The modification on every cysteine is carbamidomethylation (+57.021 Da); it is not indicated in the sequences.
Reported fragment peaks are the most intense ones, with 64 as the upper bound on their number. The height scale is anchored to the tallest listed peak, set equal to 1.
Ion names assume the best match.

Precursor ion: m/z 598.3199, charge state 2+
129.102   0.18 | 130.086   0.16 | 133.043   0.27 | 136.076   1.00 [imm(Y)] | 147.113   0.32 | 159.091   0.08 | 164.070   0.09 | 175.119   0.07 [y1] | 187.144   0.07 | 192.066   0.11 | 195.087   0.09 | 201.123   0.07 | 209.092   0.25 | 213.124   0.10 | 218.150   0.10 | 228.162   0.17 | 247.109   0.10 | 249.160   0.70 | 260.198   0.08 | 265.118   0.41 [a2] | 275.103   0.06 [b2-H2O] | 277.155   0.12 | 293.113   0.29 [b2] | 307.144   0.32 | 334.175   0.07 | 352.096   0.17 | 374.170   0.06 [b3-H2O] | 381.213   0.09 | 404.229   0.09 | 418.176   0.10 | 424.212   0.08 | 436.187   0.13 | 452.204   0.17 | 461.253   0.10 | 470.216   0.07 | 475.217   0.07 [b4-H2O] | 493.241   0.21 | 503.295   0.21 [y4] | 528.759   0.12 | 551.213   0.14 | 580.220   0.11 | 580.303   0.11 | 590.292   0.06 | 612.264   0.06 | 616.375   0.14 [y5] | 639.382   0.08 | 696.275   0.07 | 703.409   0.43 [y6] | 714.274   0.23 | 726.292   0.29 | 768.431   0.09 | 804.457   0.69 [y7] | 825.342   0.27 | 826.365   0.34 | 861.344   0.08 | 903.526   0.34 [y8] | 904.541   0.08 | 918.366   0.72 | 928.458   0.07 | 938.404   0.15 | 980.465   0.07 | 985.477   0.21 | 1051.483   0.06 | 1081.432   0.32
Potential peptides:
#1 EYVTSITNLR 99%
Mods: none | Chemical formula: C52H86N14O18 | Monoisotopic mass: 1194.6245 Da | Precursor mass error: +0.7 ppm | Matched intensity: 31% | Bond coverage: 6 of 9 | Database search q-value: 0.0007 | Protein: Lactotransferrin (LTF, O77811) | Location: 670-679 | Precursor neutral mass: 1194.625 Da | Specificity: one end was not made by the enzyme

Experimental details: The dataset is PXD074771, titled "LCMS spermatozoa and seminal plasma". Species of origin: Equus caballus. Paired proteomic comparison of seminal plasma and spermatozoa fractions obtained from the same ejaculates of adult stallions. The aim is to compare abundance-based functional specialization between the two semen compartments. Conditions of this sample: material: spermatozoa (semen pellet). Enzymatic digestion was performed using trypsin. Acquired on Q Exactive HF with HCD.